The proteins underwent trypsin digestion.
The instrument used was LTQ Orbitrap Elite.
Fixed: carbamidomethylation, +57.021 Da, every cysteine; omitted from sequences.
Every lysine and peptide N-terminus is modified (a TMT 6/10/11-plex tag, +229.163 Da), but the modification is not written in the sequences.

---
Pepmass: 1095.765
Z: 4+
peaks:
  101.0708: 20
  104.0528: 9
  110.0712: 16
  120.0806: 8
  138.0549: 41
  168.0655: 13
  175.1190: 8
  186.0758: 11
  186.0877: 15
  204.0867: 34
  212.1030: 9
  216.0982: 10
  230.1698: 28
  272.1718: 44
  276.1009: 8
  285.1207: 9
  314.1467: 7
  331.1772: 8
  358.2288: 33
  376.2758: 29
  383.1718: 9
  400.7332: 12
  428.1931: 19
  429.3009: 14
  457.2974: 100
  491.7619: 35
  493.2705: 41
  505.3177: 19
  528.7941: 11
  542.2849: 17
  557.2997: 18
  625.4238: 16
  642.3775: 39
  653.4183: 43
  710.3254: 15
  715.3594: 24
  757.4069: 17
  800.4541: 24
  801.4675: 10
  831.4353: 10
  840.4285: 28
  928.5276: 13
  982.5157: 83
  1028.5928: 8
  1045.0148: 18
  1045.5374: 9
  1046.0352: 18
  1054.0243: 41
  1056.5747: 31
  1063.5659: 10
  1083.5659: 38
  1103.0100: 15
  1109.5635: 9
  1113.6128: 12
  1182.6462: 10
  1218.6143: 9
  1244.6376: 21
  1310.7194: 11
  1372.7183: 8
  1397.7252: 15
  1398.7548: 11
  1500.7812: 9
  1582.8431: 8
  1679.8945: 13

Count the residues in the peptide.
Its length is 38 residues.

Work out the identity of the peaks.
y1 376.2758, y2 505.3177, y3 642.3775, y4 757.4069, y6 982.5157, y6 2+ 491.7619, y7 1083.5659, y7 2+ 542.2849, y10 1397.7252, y13 2+ 840.4285, y18 2+ 1103.0100, b1 358.2288, b2 457.2974, b4 653.4183, b5 800.4541, b8 1056.5747, b10 1244.6376, y13-H2O 2+ 831.4353, y18-H3PO4 2+ 1054.0243, a2 429.3009, a4 625.4238, internal QG 186.0877, internal PGG 212.1030, internal SQ 216.0982, internal M[Oxidation]Q 276.1009, internal QGAG 314.1467, Q immonium 101.0708, M immonium 104.0528, H immonium 110.0712, F immonium 120.0806, intact tag 230.1698

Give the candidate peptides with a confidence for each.
QVPVM[Oxidation]QGAGMQGASMQGGSQPGGFS[Phospho]PGQSQVTPQDHEK - near certain, 98%

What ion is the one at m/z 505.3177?
That's y2 at m/z 505.3177, in other words the last 2 residues (EK), charge 1+.

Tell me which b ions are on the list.
b1, b2, b4, b5, b8 and b10.

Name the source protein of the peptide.
Cleavage stimulation factor subunit 2 (Cstf2, A0A8J8XR33), residues 547 to 584.

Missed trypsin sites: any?
No.